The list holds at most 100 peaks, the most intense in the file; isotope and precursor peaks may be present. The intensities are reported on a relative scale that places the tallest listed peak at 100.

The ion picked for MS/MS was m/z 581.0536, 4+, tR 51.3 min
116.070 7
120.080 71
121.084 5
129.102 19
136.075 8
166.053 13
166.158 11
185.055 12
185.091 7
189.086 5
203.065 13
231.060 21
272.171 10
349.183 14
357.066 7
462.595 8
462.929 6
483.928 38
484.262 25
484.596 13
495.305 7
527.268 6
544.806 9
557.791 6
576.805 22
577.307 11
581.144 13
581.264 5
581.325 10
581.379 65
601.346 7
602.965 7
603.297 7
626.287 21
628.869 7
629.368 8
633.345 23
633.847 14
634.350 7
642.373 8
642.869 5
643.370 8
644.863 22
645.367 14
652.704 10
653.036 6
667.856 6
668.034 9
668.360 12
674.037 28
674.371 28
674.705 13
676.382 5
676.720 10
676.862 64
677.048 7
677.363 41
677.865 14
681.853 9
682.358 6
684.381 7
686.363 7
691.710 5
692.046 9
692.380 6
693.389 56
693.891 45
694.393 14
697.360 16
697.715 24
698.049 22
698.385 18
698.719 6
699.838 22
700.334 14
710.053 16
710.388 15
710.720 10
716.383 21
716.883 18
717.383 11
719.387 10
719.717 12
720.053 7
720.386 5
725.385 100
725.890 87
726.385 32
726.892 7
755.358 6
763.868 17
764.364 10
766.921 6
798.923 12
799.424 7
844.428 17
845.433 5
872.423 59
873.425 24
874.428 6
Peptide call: DDAPRAVFPSIVGRPRHQGVM(+15.99) (near certain)
Mods: oxidation on M21 | Monoisotopic mass: 2320.1859 Da | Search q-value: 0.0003 | Precursor neutral mass: 2320.185 Da
Fragment assignments:
y13^2 725.39
y13^2 M+1 725.89
immonium F 120.08
y12^2 676.86
b8 872.42
y13-CH4SO^2 693.39
y13-CH4SO^2 M+1 693.89
y12^2 M+1 677.36
y13^3 483.93
y13^2 M+2 726.39
y18^3 M+1 674.37
y18^3 674.04
y13^3 M+1 484.26
b8 M+1 873.43
y19^3 697.72
y11^2 633.35
y12-CH4SO^2 644.86
y10^2 576.81
y19^3 M+1 698.05
b2 231.06
y13-H2O^2 716.38
b6 626.29
y13-H2O^2 M+1 716.88
y19^3 M+2 698.39
a8 844.43
y11^2 M+1 633.85
y12-CH4SO^2 M+1 645.37
y13-CH4SO^2 M+2 694.39
y12^2 M+2 677.87
a2 203.07
y13^3 M+2 484.60
y18^3 M+2 674.71
y1 166.05
b20^3 M+1 719.72
y14^2 798.92
y13-H2O^2 M+2 717.38
y10^2 M+1 577.31
b20^3 719.39
y10-CH4SO^2 544.81
b19^3 686.36
b20^3 M+2 720.05
y14^2 M+1 799.42
internal-PS 185.09
y11^2 M+2 634.35
y13^2 M+3 726.89
y11-CH4SO^2 601.35
y9^2 527.27
y19^3 M+3 698.72
y12-H2O^2 667.86
y14-CH4SO^2 766.92
b8 M+2 874.43
immonium F M+1 121.08
a8 M+1 845.43
b20^3 M+3 720.39

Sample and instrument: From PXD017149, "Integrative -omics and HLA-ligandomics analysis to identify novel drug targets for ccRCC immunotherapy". Organism(s): Homo sapiens. Sample details: material: tumor tissue; clinical group: clear cell renal cell carcinoma; extract: HLA class II peptides (Tü39 and L243 immunoprecipitation). No protease digestion was performed before the peptides were measured. Acquisition details: instrument LTQ Orbitrap, fragmentation HCD.